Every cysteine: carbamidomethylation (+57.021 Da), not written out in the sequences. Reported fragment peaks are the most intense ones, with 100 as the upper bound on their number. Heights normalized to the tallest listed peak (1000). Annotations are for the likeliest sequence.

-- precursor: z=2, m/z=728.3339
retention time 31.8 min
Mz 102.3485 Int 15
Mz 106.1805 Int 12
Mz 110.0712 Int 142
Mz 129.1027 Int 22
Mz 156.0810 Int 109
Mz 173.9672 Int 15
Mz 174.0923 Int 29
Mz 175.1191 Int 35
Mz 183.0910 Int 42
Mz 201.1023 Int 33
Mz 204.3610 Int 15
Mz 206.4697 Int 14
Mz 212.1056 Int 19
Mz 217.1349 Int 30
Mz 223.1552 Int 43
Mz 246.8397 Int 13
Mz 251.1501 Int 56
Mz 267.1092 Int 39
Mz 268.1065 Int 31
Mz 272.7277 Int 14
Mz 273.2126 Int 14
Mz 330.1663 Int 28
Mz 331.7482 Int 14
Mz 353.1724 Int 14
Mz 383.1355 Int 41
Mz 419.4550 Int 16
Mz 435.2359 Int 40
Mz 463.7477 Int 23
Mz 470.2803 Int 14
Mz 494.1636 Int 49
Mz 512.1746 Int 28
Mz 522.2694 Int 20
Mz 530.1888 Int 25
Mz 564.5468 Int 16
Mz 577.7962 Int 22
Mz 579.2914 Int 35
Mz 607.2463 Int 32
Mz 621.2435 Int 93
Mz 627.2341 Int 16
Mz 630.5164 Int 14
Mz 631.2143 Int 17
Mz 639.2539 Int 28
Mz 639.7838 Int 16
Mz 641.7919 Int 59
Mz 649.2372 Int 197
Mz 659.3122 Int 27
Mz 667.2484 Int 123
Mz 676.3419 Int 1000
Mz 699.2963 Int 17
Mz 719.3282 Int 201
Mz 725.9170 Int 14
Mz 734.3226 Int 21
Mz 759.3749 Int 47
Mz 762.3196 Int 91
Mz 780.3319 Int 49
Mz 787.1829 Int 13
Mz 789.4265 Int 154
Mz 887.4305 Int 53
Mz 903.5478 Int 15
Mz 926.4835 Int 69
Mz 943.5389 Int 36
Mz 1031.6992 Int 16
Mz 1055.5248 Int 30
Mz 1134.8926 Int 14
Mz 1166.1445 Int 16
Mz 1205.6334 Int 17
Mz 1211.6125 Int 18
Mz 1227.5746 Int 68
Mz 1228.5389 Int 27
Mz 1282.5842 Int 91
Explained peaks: 175.1191 is y1; 435.2359 is y3; 522.2694 is y4; 579.2914 is y5; 676.3419 is y6; 789.4265 is y7; 926.4835 is y8; 463.7477 is y8++; 1055.5248 is y9; 1227.5746 is y11; 530.1888 is b4; 667.2484 is b5; 780.3319 is b6; 659.3122 is y6-NH3; 268.1065 is b2-H2O; 383.1355 is b3-H2O; 512.1746 is b4-H2O; 649.2372 is b5-H2O; 762.3196 is b6-H2O; 201.1023 is a1; 639.2539 is a5; 719.3282 is prec-H2O++; 223.1552 is int HI-CO; 251.1501 is int HI; 267.1092 is int EH; 110.0712 is Imm-H
Peptide: (ac)-WGDEHIPGSPYR, 99%
Monoisotopic mass: 1454.6579 Da
Mass error: -3.2 ppm
Intensity explained: 69%
Cleavages seen: 9 of 11
Species: Homo sapiens

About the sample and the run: In terms of species, the sample is from Homo sapiens. Proteins were proteolysed with trypsin. For these spectra the fragmentation method was HCD.